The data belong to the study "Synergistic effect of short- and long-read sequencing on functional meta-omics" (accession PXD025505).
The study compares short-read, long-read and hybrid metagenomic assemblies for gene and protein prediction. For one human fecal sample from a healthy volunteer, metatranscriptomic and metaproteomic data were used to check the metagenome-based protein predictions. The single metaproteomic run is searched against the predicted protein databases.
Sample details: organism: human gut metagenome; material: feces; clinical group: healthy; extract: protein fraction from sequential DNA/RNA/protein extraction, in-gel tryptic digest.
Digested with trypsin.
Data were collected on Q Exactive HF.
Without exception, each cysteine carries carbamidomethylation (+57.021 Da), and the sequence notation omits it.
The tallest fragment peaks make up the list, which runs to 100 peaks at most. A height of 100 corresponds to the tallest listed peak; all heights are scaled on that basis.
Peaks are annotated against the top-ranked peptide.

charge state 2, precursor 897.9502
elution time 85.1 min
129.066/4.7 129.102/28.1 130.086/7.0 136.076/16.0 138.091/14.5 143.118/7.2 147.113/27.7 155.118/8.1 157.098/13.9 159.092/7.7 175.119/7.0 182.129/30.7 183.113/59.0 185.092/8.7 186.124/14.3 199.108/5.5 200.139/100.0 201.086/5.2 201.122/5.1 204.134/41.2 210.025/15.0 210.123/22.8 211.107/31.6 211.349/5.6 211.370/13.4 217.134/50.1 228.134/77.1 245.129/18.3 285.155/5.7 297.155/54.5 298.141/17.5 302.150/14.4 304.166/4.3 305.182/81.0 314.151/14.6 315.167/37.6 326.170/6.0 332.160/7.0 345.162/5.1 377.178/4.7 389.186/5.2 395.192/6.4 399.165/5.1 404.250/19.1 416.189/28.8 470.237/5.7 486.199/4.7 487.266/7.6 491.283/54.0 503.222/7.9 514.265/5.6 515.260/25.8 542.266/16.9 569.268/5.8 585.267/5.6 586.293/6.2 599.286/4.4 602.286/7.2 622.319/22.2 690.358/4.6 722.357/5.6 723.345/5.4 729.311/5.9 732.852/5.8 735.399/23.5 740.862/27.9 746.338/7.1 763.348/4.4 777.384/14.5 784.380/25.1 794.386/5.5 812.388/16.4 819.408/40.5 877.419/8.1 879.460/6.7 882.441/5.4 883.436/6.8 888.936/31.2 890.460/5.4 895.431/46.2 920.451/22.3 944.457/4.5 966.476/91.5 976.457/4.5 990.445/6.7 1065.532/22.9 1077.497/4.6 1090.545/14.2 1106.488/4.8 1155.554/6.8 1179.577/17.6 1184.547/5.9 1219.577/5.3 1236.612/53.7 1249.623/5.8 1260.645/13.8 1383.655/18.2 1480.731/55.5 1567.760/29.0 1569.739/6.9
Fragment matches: 147.113 y1+ +K | 204.134 y2+ +G | 305.182 y3+ +T | 404.250 y4+ +V | 491.283 y5+ +S | 622.319 y6+ +M | 735.399 y7+ +L | 895.431 y8+ +C | 966.476 y9+ +A | 1065.532 y10+ +V | 1179.577 y11+ +N | 1236.612 y12+ +G | 1480.731 y14+ +PF | 740.862 y14++ | 1567.760 y15+ +S | 784.380 y15++ | 228.134 b2+ +QV | 315.167 b3+ +S | 129.102 y1-H2O+ | 130.086 y1-NH3+ | 186.124 y2-H2O+ | 877.419 y8-H2O+ | 1219.577 y12-NH3+ | 210.123 b2-H2O+ | 211.107 b2-NH3+ | 297.155 b3-H2O+ | 298.141 b3-NH3+ | 395.192 b4-NH3+ | 542.266 b5-NH3+ | 599.286 b6-NH3+ | 812.388 b8-NH3+ | 882.441 b9-H2O+ | 883.436 b9-NH3+ | 1155.554 b11-H2O+ | 200.139 a2+ | 888.936 p-H2O++ | 157.098 int. SP-CO | 183.113 int. VT-H2O | 185.092 int. SP | 201.122 int. VT | 217.134 int. PF-CO | 245.129 int. PF | 285.155 int. NVA | 302.150 int. PFG | 314.151 int. SPF-H2O | 332.160 int. SPF | 345.162 int. ACL | 515.260 int. PFGNV
Proposed peptides:
1. QVSPFGNVACLMSVTGK	0.99
Calculated monoisotopic mass: 1793.8804 Da
Share of listed intensity explained: 74%
Cleavages seen: 14 of 16
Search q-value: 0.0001
Precursor neutral mass: 1793.886 Da